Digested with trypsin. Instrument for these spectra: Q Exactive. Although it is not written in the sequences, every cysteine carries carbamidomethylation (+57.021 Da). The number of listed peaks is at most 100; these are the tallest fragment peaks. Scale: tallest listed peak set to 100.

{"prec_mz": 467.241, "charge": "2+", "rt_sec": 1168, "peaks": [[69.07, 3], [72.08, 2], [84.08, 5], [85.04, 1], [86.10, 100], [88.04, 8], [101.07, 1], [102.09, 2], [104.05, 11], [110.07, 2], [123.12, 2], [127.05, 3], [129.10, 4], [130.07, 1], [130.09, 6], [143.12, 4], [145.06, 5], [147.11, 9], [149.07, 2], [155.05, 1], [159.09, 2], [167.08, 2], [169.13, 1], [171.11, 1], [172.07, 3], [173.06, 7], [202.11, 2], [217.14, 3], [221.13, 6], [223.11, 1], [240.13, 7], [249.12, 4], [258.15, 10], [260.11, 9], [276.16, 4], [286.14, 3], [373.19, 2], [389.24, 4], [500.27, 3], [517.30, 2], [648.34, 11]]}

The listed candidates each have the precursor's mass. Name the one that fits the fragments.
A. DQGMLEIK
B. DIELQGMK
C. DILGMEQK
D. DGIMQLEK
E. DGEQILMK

D fits best.

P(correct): 0.99
Peak annotations:
y1 +K: 147.11
y2 +E: 276.16
y3 +L: 389.24
y4 +Q: 517.30
y5 +M: 648.34
b2 +DG: 173.06
b3 +I: 286.14
y1-H2O: 129.10
y1-NH3: 130.09
y4-NH3: 500.27
b2-H2O: 155.05
a1: 88.04
a2: 145.06
a3: 258.15
int(GI-CO): 143.12
int(GI): 171.11
int(MQ): 260.11
int(IMQ): 373.19
K-NH3 immonium: 84.08
L/I immonium: 86.10
Q immonium: 101.07
M immonium: 104.05